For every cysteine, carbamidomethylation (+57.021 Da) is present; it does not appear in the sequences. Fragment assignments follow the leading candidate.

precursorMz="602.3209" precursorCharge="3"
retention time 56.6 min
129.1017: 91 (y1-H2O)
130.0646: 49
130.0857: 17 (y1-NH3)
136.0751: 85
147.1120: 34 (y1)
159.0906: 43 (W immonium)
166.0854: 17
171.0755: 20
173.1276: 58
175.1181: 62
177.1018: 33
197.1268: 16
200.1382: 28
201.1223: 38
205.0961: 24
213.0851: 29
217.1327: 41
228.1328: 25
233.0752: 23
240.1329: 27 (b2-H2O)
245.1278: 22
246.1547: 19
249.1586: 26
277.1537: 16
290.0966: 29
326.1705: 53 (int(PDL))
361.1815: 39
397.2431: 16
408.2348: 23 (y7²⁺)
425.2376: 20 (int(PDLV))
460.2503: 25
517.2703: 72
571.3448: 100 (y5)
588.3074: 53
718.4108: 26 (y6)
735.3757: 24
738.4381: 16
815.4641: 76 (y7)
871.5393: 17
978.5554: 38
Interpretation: EKLGWTSSTPFPDLVK
ID confidence: fairly confident
Mods: none
Share of listed intensity explained: 35%
From protein: GDP-mannose 4,6-dehydratase (PTTT1_LOCUS26943, A0A8J9T515)
Location: 294-309
Organism: Phaeodactylum tricornutum
Precursor neutral mass: 1803.941 Da

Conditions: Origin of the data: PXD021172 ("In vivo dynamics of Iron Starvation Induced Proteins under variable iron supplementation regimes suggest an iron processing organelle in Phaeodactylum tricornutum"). The sample analysed here came from Phaeodactylum tricornutum. Experimental condition: material: cells. Protease for the digest: trypsin. Instrument for these spectra: Q Exactive Plus.